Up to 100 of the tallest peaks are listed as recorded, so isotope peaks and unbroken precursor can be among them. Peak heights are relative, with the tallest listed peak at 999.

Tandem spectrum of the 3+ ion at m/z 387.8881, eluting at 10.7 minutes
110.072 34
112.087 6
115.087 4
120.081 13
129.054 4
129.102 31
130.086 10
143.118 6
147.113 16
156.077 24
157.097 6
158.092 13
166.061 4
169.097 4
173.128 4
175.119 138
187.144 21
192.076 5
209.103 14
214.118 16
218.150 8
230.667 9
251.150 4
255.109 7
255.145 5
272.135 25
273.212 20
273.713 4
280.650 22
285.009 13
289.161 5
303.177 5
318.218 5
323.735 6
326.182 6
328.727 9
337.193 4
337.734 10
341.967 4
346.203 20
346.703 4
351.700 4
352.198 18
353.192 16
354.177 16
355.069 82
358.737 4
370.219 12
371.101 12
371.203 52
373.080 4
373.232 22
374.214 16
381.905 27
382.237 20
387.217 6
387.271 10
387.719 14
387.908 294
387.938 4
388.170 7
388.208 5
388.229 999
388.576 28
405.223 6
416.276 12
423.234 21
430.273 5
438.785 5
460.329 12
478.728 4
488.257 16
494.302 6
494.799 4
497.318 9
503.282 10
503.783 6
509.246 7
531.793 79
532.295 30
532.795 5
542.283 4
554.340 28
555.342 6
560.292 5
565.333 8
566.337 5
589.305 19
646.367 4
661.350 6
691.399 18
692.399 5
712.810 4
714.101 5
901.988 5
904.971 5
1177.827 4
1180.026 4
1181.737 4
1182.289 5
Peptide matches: {"VGGGSIHGPKPR": "99%"}
Theoretical neutral mass: 1160.6414 Da
Matched intensity: 18%
Protein match: Large ribosomal subunit protein uL4m (A0A0F7SL10)
Position in protein: 166-177
Taxon: Phaffia rhodozyma
Observed mass: 1160.642 Da
Residues the ladder does not order: G4-I6, P9-P11
Assignments: 175.119 -> y1, 531.793 -> y11^2, 110.072 -> imm(H), 129.102 -> a2, 532.295 -> y11^2+i, 554.340 -> y5, 346.203 -> y6^2, 691.399 -> y6, 214.118 -> b3, 158.092 -> y1-NH3, 503.282 -> y10^2, 497.318 -> y4, 157.097 -> b2, 555.342 -> y5+i, 112.087 -> imm(R-NH3), 405.223 -> internal-IHGP, 503.783 -> y10^2+i, 532.795 -> y11^2+2i, 255.145 -> y2-NH3, 692.399 -> y6+i, 346.703 -> y6^2+i

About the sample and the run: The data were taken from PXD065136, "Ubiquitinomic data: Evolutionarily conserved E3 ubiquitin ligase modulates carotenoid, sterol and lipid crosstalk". This one is from Phaffia rhodozyma. Sample details: strain: CBS 6938; genotype: wild type; material: cells; time: 12 h culture; extract: K-ε-GG ubiquitin remnant peptide enrichment. The protein sample was treated with trypsin for digestion. Acquisition details: instrument Q Exactive HF-X, fragmentation HCD.